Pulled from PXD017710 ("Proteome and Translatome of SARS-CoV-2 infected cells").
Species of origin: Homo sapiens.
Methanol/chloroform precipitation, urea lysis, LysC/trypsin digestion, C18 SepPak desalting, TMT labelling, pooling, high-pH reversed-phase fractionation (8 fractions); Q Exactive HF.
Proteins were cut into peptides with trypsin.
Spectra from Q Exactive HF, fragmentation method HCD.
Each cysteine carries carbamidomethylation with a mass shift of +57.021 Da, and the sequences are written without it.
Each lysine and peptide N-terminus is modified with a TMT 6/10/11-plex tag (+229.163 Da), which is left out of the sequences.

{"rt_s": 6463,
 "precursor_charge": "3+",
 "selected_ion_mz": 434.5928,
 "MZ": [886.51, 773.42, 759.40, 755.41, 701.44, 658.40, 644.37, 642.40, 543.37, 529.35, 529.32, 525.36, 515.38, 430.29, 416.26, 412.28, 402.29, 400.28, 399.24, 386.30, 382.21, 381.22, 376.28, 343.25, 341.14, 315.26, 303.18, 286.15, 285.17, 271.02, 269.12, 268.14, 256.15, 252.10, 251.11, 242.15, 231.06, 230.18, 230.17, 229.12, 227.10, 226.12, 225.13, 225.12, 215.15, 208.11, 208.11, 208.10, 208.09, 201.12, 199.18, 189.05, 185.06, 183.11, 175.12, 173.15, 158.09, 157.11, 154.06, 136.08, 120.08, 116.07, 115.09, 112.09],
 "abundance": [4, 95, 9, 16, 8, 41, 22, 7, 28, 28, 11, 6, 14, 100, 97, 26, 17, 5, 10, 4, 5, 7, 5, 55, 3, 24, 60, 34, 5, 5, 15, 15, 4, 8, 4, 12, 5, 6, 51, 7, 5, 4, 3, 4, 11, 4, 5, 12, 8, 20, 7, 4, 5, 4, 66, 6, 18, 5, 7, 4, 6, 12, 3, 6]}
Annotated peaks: y1 175.12, y2 303.18, y3 416.26, y4 529.35, y5 644.37, y6 759.40, b1 343.25, b2 430.29, b3 543.37, b4 658.40, b5 773.42, b6 886.51, y1-18 157.11, y1-17 158.09, y2-18 285.17, y2-17 286.15, y3-17 399.24, b2-18 412.28, b3-18 525.36, b5-18 755.41, a1 315.26, a2 402.29, a3 515.38, int SL-18 183.11, int SL 201.12, int LD 229.12, int DD 231.06, int LQ 242.15, imm. R-17 112.09, intact tag 230.17
Plausible peptides: {"LSLDDLLQR": "99%"}
Elemental formula: C54[13C]4H101N14[15N]O18; Calculated monoisotopic mass: 1300.7554 Da; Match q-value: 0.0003; Protein's organism: Homo sapiens; Order not shown by the fragments: none